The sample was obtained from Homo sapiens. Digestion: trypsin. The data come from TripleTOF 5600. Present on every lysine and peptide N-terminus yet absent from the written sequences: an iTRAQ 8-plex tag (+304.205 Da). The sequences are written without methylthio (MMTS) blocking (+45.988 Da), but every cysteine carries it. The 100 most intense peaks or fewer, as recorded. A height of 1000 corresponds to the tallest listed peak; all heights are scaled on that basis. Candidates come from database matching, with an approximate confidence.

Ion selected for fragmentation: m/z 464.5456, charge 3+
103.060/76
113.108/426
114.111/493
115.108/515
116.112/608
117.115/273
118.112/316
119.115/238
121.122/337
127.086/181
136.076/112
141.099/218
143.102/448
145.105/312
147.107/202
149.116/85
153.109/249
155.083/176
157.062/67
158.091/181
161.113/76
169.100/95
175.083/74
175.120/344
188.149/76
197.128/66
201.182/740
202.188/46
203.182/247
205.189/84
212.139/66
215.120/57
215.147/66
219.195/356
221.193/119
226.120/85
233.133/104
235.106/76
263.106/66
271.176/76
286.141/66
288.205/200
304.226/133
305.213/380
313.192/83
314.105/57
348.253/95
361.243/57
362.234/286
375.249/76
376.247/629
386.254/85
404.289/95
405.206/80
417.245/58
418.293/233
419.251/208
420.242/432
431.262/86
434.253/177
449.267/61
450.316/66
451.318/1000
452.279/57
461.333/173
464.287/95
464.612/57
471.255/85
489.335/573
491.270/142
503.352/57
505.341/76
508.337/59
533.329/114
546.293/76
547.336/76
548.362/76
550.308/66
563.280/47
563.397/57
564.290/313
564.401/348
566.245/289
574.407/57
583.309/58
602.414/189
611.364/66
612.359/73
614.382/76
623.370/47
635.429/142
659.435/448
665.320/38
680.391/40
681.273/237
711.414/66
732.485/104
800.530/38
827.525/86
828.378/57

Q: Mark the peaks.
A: 175.120 -> y1 +R, 288.205 -> y2 +L, 417.245 -> y3 +E, 566.245 -> y4 +C, 681.273 -> y5 +D, 362.234 -> b1 +G, 449.267 -> b2 +S, 564.290 -> b3 +D, 158.091 -> y1-NH3, 271.176 -> y2-NH3, 431.262 -> b2-H2O, 546.293 -> b3-H2O, 305.213 -> intact tag, 113.108 -> tag reporter, 114.111 -> tag reporter, 115.108 -> tag reporter, 116.112 -> tag reporter, 117.115 -> tag reporter, 118.112 -> tag reporter, 119.115 -> tag reporter, 121.122 -> tag reporter

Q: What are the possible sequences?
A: GSDFDCELR
Posterior probability: 0.99

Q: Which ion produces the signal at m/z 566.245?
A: m/z 566.245 represents y4, namely the last 4 residues (CELR), charge 1+.